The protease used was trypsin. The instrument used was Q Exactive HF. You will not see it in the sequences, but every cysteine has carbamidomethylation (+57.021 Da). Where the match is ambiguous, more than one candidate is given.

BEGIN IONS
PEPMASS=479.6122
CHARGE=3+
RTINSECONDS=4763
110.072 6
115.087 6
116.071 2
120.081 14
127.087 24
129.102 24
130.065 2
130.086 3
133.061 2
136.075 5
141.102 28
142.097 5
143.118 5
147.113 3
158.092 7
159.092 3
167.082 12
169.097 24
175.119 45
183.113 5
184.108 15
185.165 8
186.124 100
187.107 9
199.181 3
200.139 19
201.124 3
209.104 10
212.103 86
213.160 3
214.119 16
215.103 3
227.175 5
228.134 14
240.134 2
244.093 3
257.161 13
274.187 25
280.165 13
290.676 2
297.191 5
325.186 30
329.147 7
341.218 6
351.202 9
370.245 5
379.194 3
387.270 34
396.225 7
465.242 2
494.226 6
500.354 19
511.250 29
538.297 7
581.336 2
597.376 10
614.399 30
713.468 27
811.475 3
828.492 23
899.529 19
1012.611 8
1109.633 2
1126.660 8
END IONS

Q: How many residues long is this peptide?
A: It contains 13 residues.

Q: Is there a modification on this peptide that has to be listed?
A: Negative.

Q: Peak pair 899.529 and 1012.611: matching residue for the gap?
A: With a residue mass of 113.084, leucine or isoleucine (L/I) matches the gap of 113.082.

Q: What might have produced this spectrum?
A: NVPNLADVNLLVR (confidence 0.99)

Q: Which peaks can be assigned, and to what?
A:
158.092: y1-NH3
175.119: y1
184.108: int PN-CO
185.165: int LV-CO
186.124: a2
187.107: int DV-CO
199.181: int LL-CO
200.139: int NL-CO
212.103: int PN
213.160: int LV
214.119: b2
215.103: int DV
227.175: int LL
228.134: int NL
257.161: y2-NH3
274.187: y2
325.186: int PNL
329.147: int DVN
341.218: int NLL
370.245: y3-NH3
387.270: y3
396.225: int PNLA
500.354: y4
511.250: int PNLAD
538.297: b5
597.376: y5-NH3
614.399: y5
713.468: y6
811.475: y7-NH3
828.492: y7
899.529: y8
1012.611: y9
1109.633: y10-NH3
1126.660: y10

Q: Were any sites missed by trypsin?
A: None.

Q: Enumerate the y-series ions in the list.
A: y1, y2, y3, y4, y5, y6, y7, y8, y9 and y10.

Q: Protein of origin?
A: UDP-N-acetylglucosamine 1-carboxyvinyltransferase (murA, A0A1I7MVP9, Hyphomicrobium facile), residues 43 to 55; number of other genes with the same peptide: 1.